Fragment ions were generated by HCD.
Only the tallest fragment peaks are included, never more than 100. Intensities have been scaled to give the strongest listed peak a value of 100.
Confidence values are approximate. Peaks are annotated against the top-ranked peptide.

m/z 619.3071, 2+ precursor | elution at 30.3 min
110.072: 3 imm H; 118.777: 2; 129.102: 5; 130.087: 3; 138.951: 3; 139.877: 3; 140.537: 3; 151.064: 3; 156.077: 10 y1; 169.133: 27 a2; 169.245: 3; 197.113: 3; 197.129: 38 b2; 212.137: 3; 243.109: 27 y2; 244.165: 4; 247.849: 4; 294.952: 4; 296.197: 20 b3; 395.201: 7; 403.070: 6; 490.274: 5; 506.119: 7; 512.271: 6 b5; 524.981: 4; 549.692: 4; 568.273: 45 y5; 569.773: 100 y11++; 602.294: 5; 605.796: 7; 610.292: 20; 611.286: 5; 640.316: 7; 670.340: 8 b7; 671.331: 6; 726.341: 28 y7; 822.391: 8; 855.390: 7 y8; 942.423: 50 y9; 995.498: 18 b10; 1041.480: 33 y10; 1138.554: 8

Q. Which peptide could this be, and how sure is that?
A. VPVSESAPLDSH 99%

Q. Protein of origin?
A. Protocadherin alpha-12 (PCDHA12, Q9UN75), residues 140 to 151.